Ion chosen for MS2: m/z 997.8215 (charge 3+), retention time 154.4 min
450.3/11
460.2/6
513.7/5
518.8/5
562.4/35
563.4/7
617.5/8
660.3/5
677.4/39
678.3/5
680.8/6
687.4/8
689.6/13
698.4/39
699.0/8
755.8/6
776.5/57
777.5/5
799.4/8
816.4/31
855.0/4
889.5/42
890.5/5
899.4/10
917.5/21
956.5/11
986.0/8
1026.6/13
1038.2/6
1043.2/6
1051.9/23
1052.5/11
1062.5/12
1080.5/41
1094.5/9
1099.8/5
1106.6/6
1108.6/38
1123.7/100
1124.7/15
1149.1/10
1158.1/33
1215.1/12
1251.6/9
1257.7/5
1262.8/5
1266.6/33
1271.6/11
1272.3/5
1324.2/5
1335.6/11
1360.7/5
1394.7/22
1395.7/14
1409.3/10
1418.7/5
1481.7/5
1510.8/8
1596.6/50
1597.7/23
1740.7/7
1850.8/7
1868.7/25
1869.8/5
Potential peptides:
- (+229.16)-DDNLETYWQSDGSQPHLVNIQFR	secure
Bonds covered: 19 of 22
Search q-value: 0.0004
Protein match: Anaphase-promoting complex subunit 10 (ANAPC10, Q9UM13)
Protein positions: 47-69
Peak identities:
  1123.7 y9
  776.5 y6
  1596.6 b11
  889.5 y7
  1080.5 b7
  698.4 y12^2
  677.4 y5
  1108.6 b17^2
  562.4 y9^2
  1158.1 b18^2
  1266.6 b8 or y21^2
  816.4 b5
  1868.7 b14
  1051.9 b16^2
  1394.7 b9
  917.5 b6
  1124.7 y9 isotope
  1026.6 y8
  689.6 y12-H2O^2
  1062.5 b7-H2O
  1215.1 b19^2
  1335.6 b21^2
  1271.6 b20^2
  450.3 y3
  956.5 y16^2
  1149.1 b18-H2O^2
  1409.3 b22^2
  899.4 b6-H2O
  1251.6 y10
  687.4 b4
  1510.8 y13
  1850.8 b14-H2O
  1740.7 b13
  1038.2 y17^2
  1106.6 y9-NH3
  755.8 y13^2
  1043.2 b16-H2O^2
  460.2 b2
  1869.8 b14 isotope
  890.5 y7 isotope
  513.7 y8^2
  1257.7 y21-H2O^2
  1481.7 b10
  1262.8 b20-H2O^2
  678.3 y5 isotope
  1324.2 y22^2
  660.3 y5-NH3
  777.5 y6 isotope

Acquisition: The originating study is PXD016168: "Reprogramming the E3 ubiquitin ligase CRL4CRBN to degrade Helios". The sample was obtained from Homo sapiens. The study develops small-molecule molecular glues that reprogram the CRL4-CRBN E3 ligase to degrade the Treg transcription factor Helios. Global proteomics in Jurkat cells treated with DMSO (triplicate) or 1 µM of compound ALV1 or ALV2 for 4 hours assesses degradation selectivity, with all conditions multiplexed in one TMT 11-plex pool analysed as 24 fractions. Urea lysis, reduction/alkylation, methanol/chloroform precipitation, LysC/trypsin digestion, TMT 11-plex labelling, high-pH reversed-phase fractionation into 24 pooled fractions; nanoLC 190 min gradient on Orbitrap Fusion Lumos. Conditions of this sample: run type: fraction series; strain: Jurkat; material: cells; health: T-cell acute lymphoblastic leukemia cell line; time: 4 hours; tmt channels: vehicle (DMSO) x3, ALV1 1 µM, ALV2 1 µM; fraction: 2. Protease for the digest: trypsin. MS2 spectra: CID, acquired on Orbitrap Fusion Lumos. The fragment scans are low resolution (about ±0.5 m/z).